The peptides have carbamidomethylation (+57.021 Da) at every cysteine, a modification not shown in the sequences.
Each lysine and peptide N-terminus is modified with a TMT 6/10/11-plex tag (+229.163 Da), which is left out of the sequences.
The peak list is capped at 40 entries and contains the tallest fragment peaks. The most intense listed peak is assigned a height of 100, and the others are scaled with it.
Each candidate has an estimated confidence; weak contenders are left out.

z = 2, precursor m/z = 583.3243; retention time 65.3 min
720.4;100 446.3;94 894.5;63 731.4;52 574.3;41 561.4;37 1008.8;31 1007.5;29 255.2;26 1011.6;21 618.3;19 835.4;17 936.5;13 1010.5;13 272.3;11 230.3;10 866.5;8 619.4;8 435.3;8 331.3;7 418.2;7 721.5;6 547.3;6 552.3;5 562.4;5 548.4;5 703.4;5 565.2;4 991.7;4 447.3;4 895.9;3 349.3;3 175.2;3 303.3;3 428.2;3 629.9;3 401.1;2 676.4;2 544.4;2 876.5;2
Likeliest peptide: TDTALYPR
Posterior probability: 99%
Also possible: none found
Modified residues: only the fixed ones
Formula: C49[13C]4H85N12[15N]O16
Backbone bonds with an ion: 7 of 7
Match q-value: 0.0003
Measured neutral mass: 1164.634 Da
Assignments: 175.2 [y1] | 255.2 [y2-NH3] | 272.3 [y2] | 303.3 [a1] | 331.3 [b1] | 428.2 [b2-H2O] | 435.3 [y3] | 446.3 [b2] | 447.3 [b2 M+1] | 547.3 [b3] | 574.3 [precursor-H2O(2+)] | 618.3 [b4] | 619.4 [y5] | 720.4 [y6] | 721.5 [y6 M+1] | 731.4 [b5] | 835.4 [y7] | 866.5 [a6] | 876.5 [b6-H2O] | 894.5 [b6] | 991.7 [b7]

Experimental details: The sample analysed here came from Paratrimastix pyriformis. Recorded for this sample: material: cells; tmt channels: differential centrifugation subcellular fractions (LOPIT). The protein sample was treated with trypsin for digestion. Fragmentation was carried out by CID, with Orbitrap Fusion as the instrument. Low-resolution MS/MS; allow 0.5 m/z on fragment masses.